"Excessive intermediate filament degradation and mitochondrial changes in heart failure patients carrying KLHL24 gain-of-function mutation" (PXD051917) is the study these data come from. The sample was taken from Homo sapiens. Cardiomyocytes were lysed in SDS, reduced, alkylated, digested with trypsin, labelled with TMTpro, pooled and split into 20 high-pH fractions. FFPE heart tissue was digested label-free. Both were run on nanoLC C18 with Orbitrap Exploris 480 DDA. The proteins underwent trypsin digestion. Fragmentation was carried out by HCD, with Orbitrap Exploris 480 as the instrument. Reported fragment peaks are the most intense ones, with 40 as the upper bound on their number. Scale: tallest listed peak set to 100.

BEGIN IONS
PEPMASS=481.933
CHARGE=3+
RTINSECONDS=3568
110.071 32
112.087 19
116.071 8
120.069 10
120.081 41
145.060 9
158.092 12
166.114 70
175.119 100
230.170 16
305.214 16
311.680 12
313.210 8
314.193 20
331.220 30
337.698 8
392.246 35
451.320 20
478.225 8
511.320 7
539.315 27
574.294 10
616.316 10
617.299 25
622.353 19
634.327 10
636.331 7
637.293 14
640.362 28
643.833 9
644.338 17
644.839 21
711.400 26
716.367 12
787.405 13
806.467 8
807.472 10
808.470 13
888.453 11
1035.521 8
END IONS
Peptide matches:
* [TMTpro]-SFTAVSTDRR (prob. 99%)
Chemical formula: C55[13C]7H103N17[15N]2O20
Monoisotopic mass: 1442.7802 Da
Explained intensity: 70%
Backbone bonds with an ion: 7 of 9
Protein match: Leucine-rich repeat LGI family member 2 (LGI2, Q8N0V4)
Residues: 512-521
Residues the ladder does not order: S6-D8
Peak annotations:
- y1, 175.12
- y2, 331.22
- y2 2+, 166.11
- y5, 634.33
- b1, 392.25
- b2, 539.32
- b3, 640.36
- b4, 711.40
- y1-NH3, 158.09
- y2-H2O, 313.21
- y2-NH3, 314.19
- y5-H2O, 616.32
- y5-NH3, 617.30
- y6-NH3, 716.37
- y7-NH3, 787.41
- y8-NH3, 888.45
- y9-NH3, 1035.52
- b3-H2O, 622.35
- a2, 511.32
- immonium R-NH3, 112.09
- immonium F, 120.08
- whole tag, 305.21